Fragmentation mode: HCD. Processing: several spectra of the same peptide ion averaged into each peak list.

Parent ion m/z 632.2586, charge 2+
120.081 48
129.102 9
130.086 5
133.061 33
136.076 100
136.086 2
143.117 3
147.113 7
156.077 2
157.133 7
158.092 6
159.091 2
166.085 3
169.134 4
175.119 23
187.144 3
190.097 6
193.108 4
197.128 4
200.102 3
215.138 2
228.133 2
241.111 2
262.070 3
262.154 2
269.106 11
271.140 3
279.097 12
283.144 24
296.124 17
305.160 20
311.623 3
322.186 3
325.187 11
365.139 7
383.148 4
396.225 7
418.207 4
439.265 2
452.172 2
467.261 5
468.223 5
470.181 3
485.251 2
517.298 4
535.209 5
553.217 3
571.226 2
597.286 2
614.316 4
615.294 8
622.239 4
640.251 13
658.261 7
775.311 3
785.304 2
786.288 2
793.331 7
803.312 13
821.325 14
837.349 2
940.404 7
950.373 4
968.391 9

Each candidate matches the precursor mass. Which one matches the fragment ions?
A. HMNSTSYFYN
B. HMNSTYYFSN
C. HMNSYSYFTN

Option: A; peptide: HMNSTSYFYN.

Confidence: confident
Interpreted peaks: imm(Y) at 136.076, imm(F) at 120.081, y1 at 133.061, y2 at 296.124, b7 at 821.325, b6-H2O at 640.251, b7-H2O at 803.312, y2-NH3 at 279.097, b2 at 269.106, b8 at 968.391, b6 at 658.261, a7 at 793.331, a8 at 940.404, b3-H2O at 365.139, b8-H2O at 950.373, b3 at 383.148, b5-H2O at 553.217, b4 at 470.181, b5 at 571.226, b4-H2O at 452.172, a2 at 241.111